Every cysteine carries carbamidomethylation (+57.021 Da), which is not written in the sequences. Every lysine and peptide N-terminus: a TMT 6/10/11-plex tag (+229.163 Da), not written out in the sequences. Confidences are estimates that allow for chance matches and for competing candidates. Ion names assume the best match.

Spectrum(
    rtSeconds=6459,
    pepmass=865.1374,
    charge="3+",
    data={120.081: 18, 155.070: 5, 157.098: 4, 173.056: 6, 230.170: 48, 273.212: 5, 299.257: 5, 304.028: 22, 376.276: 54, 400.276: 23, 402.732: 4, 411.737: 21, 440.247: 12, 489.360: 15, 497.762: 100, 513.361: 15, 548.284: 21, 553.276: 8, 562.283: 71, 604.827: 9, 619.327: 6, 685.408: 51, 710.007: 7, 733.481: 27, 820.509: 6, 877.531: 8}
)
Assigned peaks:
y1+: 376.276
y2+: 489.360
y4+: 733.481
y5+: 820.509
y6+: 877.531
b2+: 400.276
b3+: 513.361
b5+: 685.408
b6++: 411.737
b7++: 440.247
b8++: 497.762
b9++: 562.283
b6-H2O++: 402.732
b9-H2O++: 553.276
a1+: 273.212
int. GD: 173.056
F immonium: 120.081
cleaved tag: 230.170
Peptide candidates:
1. AVIGDHGDEIFSVFGSPFLK (prob. 99%)
PTMs: only the fixed ones | Calculated monoisotopic mass: 2592.3994 Da | Matched intensity: 86% | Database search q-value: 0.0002 | Source protein: Carboxylesterase 1D (Ces1d, Q8VCT4) | Residues whose order the peaks leave open: A1-V2, G4-D5, I10-F14, P17-F18

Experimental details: The sample was obtained from Mus musculus. Experimental condition: material: liver. The proteins underwent trypsin digestion. These spectra were measured on Q Exactive HF.